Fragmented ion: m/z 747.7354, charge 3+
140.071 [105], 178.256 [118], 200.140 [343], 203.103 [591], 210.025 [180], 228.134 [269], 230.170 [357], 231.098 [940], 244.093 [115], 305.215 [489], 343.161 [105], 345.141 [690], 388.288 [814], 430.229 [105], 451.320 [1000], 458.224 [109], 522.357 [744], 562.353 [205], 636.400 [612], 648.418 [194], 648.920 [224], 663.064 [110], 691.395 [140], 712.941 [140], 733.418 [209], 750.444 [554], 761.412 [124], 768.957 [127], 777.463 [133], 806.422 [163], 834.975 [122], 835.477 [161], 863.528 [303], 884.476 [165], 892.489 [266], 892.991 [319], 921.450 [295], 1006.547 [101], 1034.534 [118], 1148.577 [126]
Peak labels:
internal NL-CO 200.140
a2 203.103
internal NL 228.134
b2 231.098
internal EN 244.093
intact tag 305.215
internal NLD 343.161
b3 345.141
a4 430.229
y1 451.320
b4 458.224
y2 522.357
internal EK[TMTpro] 562.353
y3 636.400
y6²⁺ 648.418
y6²⁺ M+1 648.920
internal EEK[TMTpro] 691.395
y7²⁺ 712.941
y4-NH3 733.418
y4 750.444
y8²⁺ 777.463
internal DEEK[TMTpro] 806.422
y9²⁺ 834.975
y9²⁺ M+1 835.477
y5 863.528
y10²⁺ 892.489
y10²⁺ M+1 892.991
Proposed peptides:
1) TENLDDEEK[TMTpro]LNNAK[TMTpro] - high
Modifications: a TMTpro tag on K9 and a TMTpro tag on K14
Mass error: +2.8 ppm
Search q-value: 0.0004
Organism: Mus musculus
Precursor neutral mass: 2240.184 Da
Residues whose order the peaks leave open: T1-E2

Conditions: Biological source: Mus musculus. The sample: material: heart. The protease here was trypsin. Acquisition: HCD on Orbitrap Fusion Lumos.